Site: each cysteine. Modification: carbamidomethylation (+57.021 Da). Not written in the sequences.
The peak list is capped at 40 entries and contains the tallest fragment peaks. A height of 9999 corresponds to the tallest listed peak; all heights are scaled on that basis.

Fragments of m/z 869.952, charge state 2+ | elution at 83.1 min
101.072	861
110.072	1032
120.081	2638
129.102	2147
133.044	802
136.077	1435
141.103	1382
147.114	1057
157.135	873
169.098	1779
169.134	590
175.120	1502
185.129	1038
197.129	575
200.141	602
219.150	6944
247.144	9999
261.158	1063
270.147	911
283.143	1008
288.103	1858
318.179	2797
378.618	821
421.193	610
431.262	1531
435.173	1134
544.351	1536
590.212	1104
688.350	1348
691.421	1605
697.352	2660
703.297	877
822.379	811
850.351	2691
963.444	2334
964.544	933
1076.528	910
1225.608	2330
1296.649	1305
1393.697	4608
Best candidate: VFVPATCCIFLIGNK [99%]
Chemical formula: C80H127N19O20S2
Calculated mass: 1737.8946 Da
Explained intensity: 74%
Bond coverage: 11 of 14
Precursor neutral mass: 1737.889 Da
Order taken from the database: V1-F2, T6-C7, C8-I9
Explained peaks:
120.081 Imm-F
129.102 y1-H2O
133.044 Imm-C(cam)
141.103 internal-PA-CO
147.114 y1
169.098 internal-PA
169.134 internal-VP-CO
197.129 internal-VP
219.150 a2
247.144 b2
261.158 y2
270.147 internal-PAT
318.179 y3
421.193 internal-CIF
431.262 y4
544.351 y5
590.212 internal-PATCC
688.350 y12-H2O++
691.421 y6
697.352 y12++
703.297 internal-PATCCI
964.544 y8
1225.608 y10
1296.649 y11
1393.697 y12

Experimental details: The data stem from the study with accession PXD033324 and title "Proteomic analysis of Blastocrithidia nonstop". Sample conditions: organism: Blastocrithidia nonstop; strain: p57; material: cells; extract: tryptic peptides (FASP). Cleaved with trypsin. MS2 spectra: HCD, acquired on LTQ Orbitrap Elite.